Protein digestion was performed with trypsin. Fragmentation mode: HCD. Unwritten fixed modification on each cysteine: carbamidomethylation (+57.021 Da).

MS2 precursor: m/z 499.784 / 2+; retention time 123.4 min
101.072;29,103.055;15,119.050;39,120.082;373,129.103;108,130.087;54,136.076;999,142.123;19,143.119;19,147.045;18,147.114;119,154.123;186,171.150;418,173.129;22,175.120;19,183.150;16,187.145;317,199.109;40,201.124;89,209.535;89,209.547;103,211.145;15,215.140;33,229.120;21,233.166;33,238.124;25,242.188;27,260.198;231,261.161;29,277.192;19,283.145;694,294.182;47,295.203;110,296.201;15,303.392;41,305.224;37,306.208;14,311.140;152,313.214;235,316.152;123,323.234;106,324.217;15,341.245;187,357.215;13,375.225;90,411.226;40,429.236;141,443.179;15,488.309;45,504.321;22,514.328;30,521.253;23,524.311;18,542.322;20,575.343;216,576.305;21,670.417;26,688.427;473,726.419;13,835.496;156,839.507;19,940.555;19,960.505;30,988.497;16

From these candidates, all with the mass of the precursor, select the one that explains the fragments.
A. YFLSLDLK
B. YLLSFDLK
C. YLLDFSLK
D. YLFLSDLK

The answer is A.

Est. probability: 0.99
Fragment ions: imm Y 136.076; a2 283.145; y6 688.427; imm F 120.082; y2 260.198; y5 575.343; y7 835.496; b2 311.140; int LSLD 429.236; int SLD 316.152; y1 147.114; y1-H2O 129.103; y3 375.225; int LS 201.124; y1-NH3 130.087; y4 488.309; int FL-CO 233.166; int FL 261.161; y2-H2O 242.188; y6-H2O 670.417; int LS-CO 173.129; int LD 229.120; y3-H2O 357.215